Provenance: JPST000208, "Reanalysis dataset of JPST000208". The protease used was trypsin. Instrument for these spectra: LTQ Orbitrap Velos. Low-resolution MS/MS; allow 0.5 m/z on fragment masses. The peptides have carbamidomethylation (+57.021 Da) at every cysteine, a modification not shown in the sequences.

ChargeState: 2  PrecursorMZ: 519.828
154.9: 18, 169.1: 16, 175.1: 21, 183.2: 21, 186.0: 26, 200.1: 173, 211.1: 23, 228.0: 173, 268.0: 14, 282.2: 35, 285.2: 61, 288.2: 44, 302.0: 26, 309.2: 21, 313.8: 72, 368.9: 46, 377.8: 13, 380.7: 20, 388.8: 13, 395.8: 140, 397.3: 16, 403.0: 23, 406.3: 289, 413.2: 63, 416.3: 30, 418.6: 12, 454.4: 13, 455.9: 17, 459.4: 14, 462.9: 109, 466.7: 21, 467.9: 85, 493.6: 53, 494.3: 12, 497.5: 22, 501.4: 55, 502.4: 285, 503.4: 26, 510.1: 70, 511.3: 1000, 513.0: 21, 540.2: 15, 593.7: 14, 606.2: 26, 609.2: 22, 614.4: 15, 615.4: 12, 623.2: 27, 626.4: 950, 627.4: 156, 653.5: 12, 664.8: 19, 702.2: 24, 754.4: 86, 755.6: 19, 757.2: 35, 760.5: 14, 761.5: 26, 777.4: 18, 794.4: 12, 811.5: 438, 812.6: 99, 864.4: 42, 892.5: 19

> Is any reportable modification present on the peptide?
Negative.

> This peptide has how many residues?
9 amino acid residues.

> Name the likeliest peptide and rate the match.
NLGQPIKIR
Match probability: 0.99
Other possibilities: -

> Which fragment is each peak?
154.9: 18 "?", 169.1: 16 "?", 175.1: 21 "y1", 183.2: 21 "?", 186.0: 26 "?", 200.1: 173 "a2", 211.1: 23 "b2-NH3", 228.0: 173 "b2", 268.0: 14 "?", 282.2: 35 "?", 285.2: 61 "b3", 288.2: 44 "y2", 302.0: 26 "?", 309.2: 21 "?", 313.8: 72 "y5^2", 368.9: 46 "?", 377.8: 13 "?", 380.7: 20 "?", 388.8: 13 "?", 395.8: 140 "?", 397.3: 16 "?", 403.0: 23 "?", 406.3: 289 "y7^2", 413.2: 63 "b4", 416.3: 30 "y3", 418.6: 12 "?", 454.4: 13 "?", 455.9: 17 "?", 459.4: 14 "?", 462.9: 109 "y8^2", 466.7: 21 "?", 467.9: 85 "?", 493.6: 53 "?", 494.3: 12 "?", 497.5: 22 "?", 501.4: 55 "?", 502.4: 285 "?", 503.4: 26 "?", 510.1: 70 "b5", 511.3: 1000 "?", 513.0: 21 "?", 540.2: 15 "?", 593.7: 14 "?", 606.2: 26 "b6-NH3", 609.2: 22 "?", 614.4: 15 "?", 615.4: 12 "?", 623.2: 27 "b6", 626.4: 950 "y5", 627.4: 156 "y5+i", 653.5: 12 "?", 664.8: 19 "?", 702.2: 24 "?", 754.4: 86 "y6", 755.6: 19 "?", 757.2: 35 "?", 760.5: 14 "?", 761.5: 26 "?", 777.4: 18 "?", 794.4: 12 "?", 811.5: 438 "y7", 812.6: 99 "y7+i", 864.4: 42 "b8", 892.5: 19 "?"

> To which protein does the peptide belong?
Heat shock 70 kDa protein 4 (HSPA4, P34932), residues 680 to 688.